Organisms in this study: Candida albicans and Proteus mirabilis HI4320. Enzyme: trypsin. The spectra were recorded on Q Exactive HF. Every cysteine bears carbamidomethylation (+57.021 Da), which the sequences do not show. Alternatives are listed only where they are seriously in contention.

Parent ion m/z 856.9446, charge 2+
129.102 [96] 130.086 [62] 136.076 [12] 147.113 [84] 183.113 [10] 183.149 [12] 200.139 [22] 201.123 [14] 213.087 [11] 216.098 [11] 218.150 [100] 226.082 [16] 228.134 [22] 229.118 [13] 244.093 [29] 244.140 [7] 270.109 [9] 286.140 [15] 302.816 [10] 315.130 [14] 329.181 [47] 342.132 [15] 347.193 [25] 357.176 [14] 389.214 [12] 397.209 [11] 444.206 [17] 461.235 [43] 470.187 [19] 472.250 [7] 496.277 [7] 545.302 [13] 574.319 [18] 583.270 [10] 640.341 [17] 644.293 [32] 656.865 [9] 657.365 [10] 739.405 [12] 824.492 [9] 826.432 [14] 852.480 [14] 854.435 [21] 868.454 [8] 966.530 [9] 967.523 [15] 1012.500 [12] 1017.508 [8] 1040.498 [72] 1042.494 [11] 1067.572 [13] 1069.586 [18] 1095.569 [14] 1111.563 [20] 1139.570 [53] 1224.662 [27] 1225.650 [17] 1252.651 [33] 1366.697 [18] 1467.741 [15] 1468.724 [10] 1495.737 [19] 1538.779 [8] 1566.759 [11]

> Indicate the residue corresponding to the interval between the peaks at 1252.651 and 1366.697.
They sit 114.046 apart, and that matches asparagine (N) (residue mass 114.043).

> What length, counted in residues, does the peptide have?
The peptide has 16 residues.

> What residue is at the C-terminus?
Lysine [K].

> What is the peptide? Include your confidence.
- GDLDSRPIGEVLNEAK, firm

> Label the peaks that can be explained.
147.113 = y1, 218.150 = y2, 347.193 = y3, 461.235 = y4, 574.319 = y5, 1069.586 = y10, 656.865 = y12 2+, 286.140 = b3, 644.293 = b6, 854.435 = b8, 1040.498 = b10, 1139.570 = b11, 1252.651 = b12, 1366.697 = b13, 1495.737 = b14, 129.102 = y1-H2O, 130.086 = y1-NH3, 200.139 = y2-H2O, 201.123 = y2-NH3, 329.181 = y3-H2O, 444.206 = y4-NH3, 470.187 = b5-H2O, 1012.500 = a10, 1224.662 = a12, 1467.741 = a14, 216.098 = NE-CO internal, 226.082 = NE-H2O internal, 228.134 = LN internal, 229.118 = DL internal, 244.093 = NE internal, 244.140 = SR internal, 315.130 = NEA internal, 357.176 = LNE internal, 397.209 = PIGE internal, 472.250 = LDSR internal, 496.277 = PIGEV internal, 657.365 = y12 2+ 13C
Another precursor seems to contribute: IPDEQIVCNVGVGNAK (2+, m/z 856.93): 389.214 = y4, 545.302 = y6, 583.270 = b5, 1017.508 = y10, 1566.759 = b15